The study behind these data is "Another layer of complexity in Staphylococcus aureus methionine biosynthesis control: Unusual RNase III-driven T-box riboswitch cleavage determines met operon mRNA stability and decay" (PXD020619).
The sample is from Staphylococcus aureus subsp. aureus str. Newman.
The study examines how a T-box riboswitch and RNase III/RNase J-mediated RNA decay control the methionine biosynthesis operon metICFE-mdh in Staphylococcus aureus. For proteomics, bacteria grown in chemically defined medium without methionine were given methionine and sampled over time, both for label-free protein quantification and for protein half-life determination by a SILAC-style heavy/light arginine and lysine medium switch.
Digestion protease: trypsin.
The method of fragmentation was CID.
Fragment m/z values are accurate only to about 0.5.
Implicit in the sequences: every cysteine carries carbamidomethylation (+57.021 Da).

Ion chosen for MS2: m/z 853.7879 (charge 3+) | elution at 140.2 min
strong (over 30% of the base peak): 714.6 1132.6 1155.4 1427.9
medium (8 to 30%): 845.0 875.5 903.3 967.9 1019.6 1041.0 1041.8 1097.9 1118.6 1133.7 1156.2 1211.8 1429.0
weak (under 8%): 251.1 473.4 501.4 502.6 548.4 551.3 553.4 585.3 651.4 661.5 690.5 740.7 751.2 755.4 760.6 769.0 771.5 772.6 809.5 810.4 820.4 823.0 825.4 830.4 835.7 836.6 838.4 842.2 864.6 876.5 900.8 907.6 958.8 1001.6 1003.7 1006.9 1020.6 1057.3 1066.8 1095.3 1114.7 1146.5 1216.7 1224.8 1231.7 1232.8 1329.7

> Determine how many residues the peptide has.
A total of 22 residues.

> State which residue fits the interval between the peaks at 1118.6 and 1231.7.
Gap 113.1: leucine or isoleucine (L/I), residue mass 113.1.

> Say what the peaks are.
251.1 [b2+]; 548.4 [y5+]; 661.5 [y6+]; 714.6 [y13++]; 755.4 [b6+]; 760.6 [y7+]; 838.4 [b7-H2O+]; 875.5 [y8+]; 876.5 [y8+ isotope]; 903.3 [y16++]; 967.9 [y17++]; 1001.6 [b8-H2O+]; 1003.7 [y9+]; 1019.6 [b8+]; 1020.6 [b8+ isotope]; 1041.0 [y18++]; 1057.3 [b18++]; 1097.9 [y19++]; 1114.7 [b9-H2O+]; 1118.6 [y10+]; 1132.6 [b9+]; 1133.7 [b9+ isotope]; 1155.4 [y20++]; 1211.8 [y21++]; 1231.7 [y11+]; 1232.8 [y11+ isotope]; 1427.9 [y13+]; 1429.0 [y13+ isotope]

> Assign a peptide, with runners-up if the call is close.
#1 HIDLFETYIPVIDKDVLTGWGK (99%)

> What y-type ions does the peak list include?
y5, y6, y7, y8, y9, y10, y11, y13, y16, y17, y18, y19, y20 and y21.

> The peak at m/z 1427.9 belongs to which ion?
Peak m/z 1427.9 -> y13+: the last 13 residues (PVIDKDVLTGWGK), charge 1+.

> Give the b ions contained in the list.
b2, b6, b8, b9 and b18.

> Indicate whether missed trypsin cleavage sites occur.
1 skipped, after K14.